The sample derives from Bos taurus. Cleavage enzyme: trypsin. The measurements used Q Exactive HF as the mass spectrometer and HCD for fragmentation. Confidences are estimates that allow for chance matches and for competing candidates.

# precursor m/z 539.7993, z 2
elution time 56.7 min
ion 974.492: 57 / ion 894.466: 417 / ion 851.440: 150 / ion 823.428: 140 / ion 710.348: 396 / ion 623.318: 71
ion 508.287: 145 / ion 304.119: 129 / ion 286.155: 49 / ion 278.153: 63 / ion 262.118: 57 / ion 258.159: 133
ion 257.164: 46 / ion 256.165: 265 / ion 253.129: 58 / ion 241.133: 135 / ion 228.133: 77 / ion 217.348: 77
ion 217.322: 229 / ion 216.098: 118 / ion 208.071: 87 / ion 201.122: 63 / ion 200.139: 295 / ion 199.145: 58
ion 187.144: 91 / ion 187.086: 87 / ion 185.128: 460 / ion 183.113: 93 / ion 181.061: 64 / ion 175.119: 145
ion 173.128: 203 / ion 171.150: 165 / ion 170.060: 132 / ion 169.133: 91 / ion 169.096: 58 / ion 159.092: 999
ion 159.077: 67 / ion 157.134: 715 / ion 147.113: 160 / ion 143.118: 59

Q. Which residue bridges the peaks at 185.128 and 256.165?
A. It works out to 71.037, which fits alanine (A) (residue mass 71.037).

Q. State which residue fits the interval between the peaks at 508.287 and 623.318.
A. Subtraction gives 115.031, which matches the residue mass of aspartate (D) (115.027).

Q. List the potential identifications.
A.
- AIAISDYIGR | very high, 99%

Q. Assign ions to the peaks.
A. [(157.134, "a2"), (175.119, "y1"), (185.128, "b2"), (256.165, "b3"), (508.287, "y4"), (623.318, "y5"), (710.348, "y6"), (823.428, "y7"), (894.466, "y8")]